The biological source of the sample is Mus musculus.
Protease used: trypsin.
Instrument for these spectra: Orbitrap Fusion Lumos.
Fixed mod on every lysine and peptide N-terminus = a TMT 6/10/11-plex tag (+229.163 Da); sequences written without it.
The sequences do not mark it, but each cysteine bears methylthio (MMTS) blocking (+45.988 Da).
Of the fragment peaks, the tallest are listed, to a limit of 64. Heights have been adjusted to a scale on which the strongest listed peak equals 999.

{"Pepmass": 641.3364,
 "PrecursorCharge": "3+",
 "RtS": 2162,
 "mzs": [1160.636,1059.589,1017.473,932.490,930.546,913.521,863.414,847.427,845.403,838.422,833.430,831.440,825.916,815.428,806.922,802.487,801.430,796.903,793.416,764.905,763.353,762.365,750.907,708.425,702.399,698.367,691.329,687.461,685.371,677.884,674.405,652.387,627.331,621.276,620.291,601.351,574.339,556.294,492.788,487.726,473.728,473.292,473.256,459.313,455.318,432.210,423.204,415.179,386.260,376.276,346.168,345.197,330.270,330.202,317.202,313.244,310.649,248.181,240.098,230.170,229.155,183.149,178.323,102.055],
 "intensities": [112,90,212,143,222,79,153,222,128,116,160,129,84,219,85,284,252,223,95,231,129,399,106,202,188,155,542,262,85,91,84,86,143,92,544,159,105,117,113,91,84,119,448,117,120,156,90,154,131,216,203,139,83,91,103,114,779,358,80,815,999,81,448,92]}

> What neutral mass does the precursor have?
Mass (neutral) 1920.987 Da, computed as (m/z − 1.00728) × 3.

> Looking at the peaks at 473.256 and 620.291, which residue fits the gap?
The residue mass of methionine (M) with oxidation is 147.035, which matches the gap of 147.035.

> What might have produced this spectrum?
DQM[+15.9949]AATEQDKTPL
Est. probability: 99%
Other possibilities: -

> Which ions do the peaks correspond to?
102.055 -> E immonium, 229.155 -> y2, 230.170 -> cleaved tag, 317.202 -> a1, 330.202 -> y3, 345.197 -> b1, 473.256 -> b2, 556.294 -> b3-CH4SO, 574.339 -> internal-DKT, 601.351 -> internal-QDK, 620.291 -> b3, 627.331 -> b4-CH4SO, 687.461 -> y4, 691.329 -> b4, 698.367 -> b5-CH4SO, 702.399 -> internal-QDKT, 762.365 -> b5, 796.903 -> b10++, 802.487 -> y5, 838.422 -> b11-H2O++, 845.403 -> b6-H2O, 847.427 -> b11++, 863.414 -> b6, 913.521 -> y6-NH3, 930.546 -> y6, 1059.589 -> y7, 1160.636 -> y8

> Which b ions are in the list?
b1, b2, b3, b4, b5, b6, b10 and b11.